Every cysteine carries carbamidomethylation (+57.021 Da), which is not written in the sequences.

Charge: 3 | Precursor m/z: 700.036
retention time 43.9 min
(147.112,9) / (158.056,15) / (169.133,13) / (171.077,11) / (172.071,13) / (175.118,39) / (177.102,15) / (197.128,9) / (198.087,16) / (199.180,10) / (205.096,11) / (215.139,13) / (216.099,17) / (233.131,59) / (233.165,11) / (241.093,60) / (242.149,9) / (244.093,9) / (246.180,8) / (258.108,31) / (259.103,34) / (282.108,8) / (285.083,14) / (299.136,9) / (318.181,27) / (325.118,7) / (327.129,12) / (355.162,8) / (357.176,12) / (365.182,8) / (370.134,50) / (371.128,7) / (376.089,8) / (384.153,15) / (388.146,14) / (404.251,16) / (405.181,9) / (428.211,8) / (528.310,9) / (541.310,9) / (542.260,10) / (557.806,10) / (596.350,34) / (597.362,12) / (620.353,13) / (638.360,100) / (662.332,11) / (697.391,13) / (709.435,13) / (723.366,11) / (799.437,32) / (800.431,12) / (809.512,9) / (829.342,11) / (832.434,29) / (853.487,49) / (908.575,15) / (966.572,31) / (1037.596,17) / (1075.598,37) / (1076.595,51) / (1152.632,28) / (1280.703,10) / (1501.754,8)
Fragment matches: 147.112 [y1 +K] | 246.180 [y2 +V] | 404.251 [y4 +GT] | 541.310 [y5 +H] | 638.360 [y6 +P] | 853.487 [y8 +SK] | 966.572 [y9 +L] | 1037.596 [y10 +A] | 1152.632 [y11 +D] | 1280.703 [y12 +Q] | 697.391 [y13 2+ +L] | 799.437 [y15 2+ +GF] | 158.056 [b1 +(+43.01)-N] | 259.103 [b2 +T] | 388.146 [b3 +E] | 620.353 [y6-H2O] | 241.093 [b2-H2O] | 370.134 [b3-H2O] | 177.102 [int(GF-CO)] | 205.096 [int(GF)] | 216.099 [int(QD-CO)] | 242.149 [int(LQ)] | 244.093 [int(QD)] | 318.181 [int(IGF)] | 357.176 [int(LQD)] | 428.211 [int(LQDA)]
Candidate: (+43.01)-NTEIGFLQDALSKPHGTVK, very high
Calculated monoisotopic mass: 2097.0855 Da; Protein match: Aspartate--tRNA ligase, mitochondrial (DARS2, Q6PI48); Residues: 350-368; Species: Homo sapiens; Observed mass: 2097.086 Da

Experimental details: In terms of species, the sample is from Homo sapiens. Conditions of this sample: material: lung tissue; clinical group: lung squamous cell carcinoma tumor; method: label-free LC-MS/MS, Q Exactive, basic reversed-phase fractionation; fraction: bRPLC fraction 03. Cleavage enzyme: trypsin. These are HCD spectra.